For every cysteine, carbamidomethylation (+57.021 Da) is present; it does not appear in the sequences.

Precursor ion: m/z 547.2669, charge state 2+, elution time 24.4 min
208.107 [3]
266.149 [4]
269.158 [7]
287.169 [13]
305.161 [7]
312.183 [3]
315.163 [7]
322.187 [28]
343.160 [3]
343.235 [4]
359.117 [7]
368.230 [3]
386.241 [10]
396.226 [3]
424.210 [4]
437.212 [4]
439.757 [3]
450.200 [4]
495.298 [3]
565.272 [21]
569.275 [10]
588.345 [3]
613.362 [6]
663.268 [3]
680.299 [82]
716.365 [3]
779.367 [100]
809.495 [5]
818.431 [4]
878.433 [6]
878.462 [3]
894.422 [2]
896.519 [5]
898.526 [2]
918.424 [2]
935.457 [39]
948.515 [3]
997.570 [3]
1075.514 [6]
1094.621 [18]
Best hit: GTGVVDQDFR (prob. 0.99)
Modifications: none; Molecular formula: C46H72N14O17; Theoretical neutral mass: 1092.5200 Da; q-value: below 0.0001; Protein match: Beta-barrel porin type 2 (CCNA_00162, A0A0H3C3X1); Residues the ladder does not order: G1-T2, F9-R10
Matched peaks:
mz,ion
287.169,a4
305.161,y2-NH3
315.163,b4
322.187,y2
343.160,internal-VDQ
359.117,internal-DQD
396.226,b5-H2O
437.212,y3
565.272,y4
663.268,y5-NH3
680.299,y5
779.367,y6
878.433,y7
918.424,y8-NH3
935.457,y8

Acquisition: The sample analysed here came from Caulobacter vibrioides NA1000. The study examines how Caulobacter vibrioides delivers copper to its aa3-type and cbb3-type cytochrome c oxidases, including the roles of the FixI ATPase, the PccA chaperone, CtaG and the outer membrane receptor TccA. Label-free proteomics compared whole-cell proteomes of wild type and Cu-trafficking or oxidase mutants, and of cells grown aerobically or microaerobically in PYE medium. Experimental condition: strain: NA1000; material: whole cells. Proteolysis was carried out with trypsin. MS instrument: timsTOF Pro.